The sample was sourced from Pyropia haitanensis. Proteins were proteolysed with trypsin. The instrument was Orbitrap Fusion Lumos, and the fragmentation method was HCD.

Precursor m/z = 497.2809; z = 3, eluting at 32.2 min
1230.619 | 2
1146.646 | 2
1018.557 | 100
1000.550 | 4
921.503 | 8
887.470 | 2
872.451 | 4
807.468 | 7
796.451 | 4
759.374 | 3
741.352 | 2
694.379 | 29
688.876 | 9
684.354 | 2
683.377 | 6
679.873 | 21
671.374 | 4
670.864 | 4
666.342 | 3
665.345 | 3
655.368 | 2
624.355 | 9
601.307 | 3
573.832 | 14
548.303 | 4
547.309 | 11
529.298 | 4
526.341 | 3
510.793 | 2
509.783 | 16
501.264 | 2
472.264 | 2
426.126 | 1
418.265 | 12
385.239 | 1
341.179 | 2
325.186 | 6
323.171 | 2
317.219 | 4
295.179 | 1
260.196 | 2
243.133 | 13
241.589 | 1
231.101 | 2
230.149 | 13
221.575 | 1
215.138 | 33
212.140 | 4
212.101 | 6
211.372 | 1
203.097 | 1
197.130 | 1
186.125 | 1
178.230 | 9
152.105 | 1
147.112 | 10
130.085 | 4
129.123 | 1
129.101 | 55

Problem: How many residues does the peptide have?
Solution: Its length is 13 residues.

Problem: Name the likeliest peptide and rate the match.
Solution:
- LETKPNIFETGIK: 99%

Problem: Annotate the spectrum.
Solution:
ion	m/z
y1	147.112
y2	260.196
y3	317.219
y4	418.265
y5	547.309
y6	694.379
y7	807.468
y8	921.503
y9	1018.557
y9++	509.783
y10	1146.646
y10++	573.832
y11++	624.355
y12++	688.876
b2	243.133
b6	683.377
b7	796.451
b8++	472.264
b11	1230.619
y1-H2O	129.101
y1-NH3	130.085
y5-H2O	529.298
y9-H2O	1000.550
y9-NH3++	501.264
y12-H2O++	679.873
b6-NH3	666.342
a2	215.138
int PN	212.101
int TK-H2O	212.140
int TK	230.149
int PNI	325.186

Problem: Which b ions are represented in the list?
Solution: b2, b6, b7, b8 and b11.

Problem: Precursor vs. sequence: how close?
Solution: Referenced to the computed m/z of 497.2802, the error is +1.4 ppm.